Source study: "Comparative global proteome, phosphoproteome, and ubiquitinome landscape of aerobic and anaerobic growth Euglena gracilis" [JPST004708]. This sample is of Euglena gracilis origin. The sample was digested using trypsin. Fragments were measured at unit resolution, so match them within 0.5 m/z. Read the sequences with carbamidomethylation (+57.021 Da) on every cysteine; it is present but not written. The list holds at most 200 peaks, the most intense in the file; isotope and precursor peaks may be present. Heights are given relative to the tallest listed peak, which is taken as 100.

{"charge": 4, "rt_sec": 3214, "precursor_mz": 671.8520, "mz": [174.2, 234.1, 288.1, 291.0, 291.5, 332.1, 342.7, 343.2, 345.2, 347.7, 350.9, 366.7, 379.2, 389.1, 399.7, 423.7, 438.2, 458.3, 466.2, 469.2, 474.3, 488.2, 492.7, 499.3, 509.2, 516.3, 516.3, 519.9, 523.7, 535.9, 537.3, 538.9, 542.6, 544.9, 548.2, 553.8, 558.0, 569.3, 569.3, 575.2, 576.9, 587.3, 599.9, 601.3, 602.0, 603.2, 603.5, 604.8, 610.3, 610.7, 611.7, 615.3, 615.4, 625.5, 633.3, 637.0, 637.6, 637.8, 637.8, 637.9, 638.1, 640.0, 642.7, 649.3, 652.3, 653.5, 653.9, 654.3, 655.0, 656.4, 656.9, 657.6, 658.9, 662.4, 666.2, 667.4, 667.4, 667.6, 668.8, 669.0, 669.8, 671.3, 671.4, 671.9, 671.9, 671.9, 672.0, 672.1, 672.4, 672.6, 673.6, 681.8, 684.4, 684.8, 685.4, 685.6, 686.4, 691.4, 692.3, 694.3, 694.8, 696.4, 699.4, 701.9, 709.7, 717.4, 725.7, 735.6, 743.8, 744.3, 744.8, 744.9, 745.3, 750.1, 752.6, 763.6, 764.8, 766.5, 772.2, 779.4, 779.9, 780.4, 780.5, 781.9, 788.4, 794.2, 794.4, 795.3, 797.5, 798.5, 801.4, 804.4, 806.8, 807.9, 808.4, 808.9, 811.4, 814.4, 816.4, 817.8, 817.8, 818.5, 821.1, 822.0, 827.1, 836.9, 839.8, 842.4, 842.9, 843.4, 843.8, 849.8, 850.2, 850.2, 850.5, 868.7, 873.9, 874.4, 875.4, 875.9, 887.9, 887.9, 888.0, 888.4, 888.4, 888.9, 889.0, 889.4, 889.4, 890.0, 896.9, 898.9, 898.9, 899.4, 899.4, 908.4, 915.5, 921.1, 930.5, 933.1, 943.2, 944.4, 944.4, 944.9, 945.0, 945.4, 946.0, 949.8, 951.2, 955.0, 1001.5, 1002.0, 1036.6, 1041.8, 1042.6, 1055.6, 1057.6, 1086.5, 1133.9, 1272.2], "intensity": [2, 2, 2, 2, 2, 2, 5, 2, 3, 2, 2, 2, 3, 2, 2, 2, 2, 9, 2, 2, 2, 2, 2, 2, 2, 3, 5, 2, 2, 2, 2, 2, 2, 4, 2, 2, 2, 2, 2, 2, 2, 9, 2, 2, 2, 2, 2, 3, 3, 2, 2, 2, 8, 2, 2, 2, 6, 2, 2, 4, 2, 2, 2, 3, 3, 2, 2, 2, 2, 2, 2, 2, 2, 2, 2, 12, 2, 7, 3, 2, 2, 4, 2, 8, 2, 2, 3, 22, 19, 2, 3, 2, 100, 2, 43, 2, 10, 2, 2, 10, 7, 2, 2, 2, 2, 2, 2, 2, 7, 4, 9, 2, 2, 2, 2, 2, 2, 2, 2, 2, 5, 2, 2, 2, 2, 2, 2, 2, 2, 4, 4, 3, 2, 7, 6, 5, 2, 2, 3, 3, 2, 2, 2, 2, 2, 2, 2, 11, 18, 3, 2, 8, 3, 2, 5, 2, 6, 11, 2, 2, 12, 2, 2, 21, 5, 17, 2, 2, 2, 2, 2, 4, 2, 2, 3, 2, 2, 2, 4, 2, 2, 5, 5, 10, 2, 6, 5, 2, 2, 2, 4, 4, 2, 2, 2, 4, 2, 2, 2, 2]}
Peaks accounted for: y3 345.2 | y4 458.3 | y5 587.3 | y6 684.4 | b13++ 694.3 | y23+++ 842.9 | b17++ 888.4 | b18++ 944.9
Sequence: ASEVFHGRMAMLGVAGCLIPELLGR, probability 99%
Modifications: only the fixed ones
Chemical formula: C117H194N34O32S3
Calculated mass: 2683.3761 Da
Precursor error: +1.1 ppm
Intensity explained: 22%
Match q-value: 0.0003
Measured neutral mass: 2683.379 Da